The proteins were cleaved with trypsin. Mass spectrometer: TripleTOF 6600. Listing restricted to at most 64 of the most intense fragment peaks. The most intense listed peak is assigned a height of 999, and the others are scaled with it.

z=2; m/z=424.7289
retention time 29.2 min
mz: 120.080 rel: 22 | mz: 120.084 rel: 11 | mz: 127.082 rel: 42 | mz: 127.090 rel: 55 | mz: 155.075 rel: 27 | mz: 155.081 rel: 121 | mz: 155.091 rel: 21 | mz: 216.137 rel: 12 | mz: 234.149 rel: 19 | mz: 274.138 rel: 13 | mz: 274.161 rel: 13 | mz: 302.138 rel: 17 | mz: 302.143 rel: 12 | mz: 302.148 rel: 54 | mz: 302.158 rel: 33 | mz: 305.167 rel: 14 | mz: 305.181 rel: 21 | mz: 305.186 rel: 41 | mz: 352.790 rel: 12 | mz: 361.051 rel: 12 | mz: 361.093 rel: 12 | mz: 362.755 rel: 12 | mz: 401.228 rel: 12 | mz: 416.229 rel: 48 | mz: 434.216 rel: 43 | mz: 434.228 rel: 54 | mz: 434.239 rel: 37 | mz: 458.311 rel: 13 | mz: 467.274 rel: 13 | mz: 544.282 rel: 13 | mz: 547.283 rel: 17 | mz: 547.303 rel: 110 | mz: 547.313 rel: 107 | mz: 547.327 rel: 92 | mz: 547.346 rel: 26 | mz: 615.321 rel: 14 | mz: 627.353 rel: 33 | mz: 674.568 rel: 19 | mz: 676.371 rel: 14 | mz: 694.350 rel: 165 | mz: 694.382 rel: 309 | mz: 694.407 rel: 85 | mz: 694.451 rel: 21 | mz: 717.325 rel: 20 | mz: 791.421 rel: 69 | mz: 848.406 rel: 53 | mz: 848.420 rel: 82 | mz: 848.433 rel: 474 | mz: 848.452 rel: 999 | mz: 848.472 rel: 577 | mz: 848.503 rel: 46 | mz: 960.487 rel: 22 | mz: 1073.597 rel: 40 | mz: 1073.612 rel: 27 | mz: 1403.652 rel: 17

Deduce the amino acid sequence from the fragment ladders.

The neutral mass is 847.443 Da for the 2+ precursor at m/z 424.7289.

The y-ion series, read from the C-terminus, with a start of 19.018 (water plus a proton):
y2 234.149: +215.131 = possibly K + S (order not shown)
y3 305.181: +71.032 = A
y4 434.228: +129.047 = E
y5 547.313: +113.085 = L/I
y6 694.382: +147.069 = F
y7 791.421: +97.039 = P
From the last y ion up to MH+: 57.03 = G

In the b series, reading runs from the N-terminus and begins at a proton (1.007):
b2 155.081: +154.074 = possibly G + P (order not shown)
b3 302.148: +147.067 = F
b5 544.282: +242.134 = possibly E + L/I, or K + N (order not shown)
b6 615.321: +71.039 = A
From the end of the b ladder to the whole peptide (MH+, less water): 215.12 = possibly K + S (order not shown)

What the steps support is GPFLEA[215.131]; they leave the rest open. L stands for leucine or isoleucine, which have the same mass.

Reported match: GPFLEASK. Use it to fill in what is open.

SK accounts for the 215.131 gap (calc. 215.127).
The peptide's calculated mass is 847.444 Da.

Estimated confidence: 99%
Labelled peaks:
prec 848.452
y6 694.382
b2 155.081
y5 547.313
y7 791.421
a2 127.090
y4 434.228
b3 302.148
imm(F) 120.080
y3 305.181
y2 234.149
y6-H2O 676.371
b6 615.321
b5 544.282
y5 2+ 274.161
y2-H2O 216.137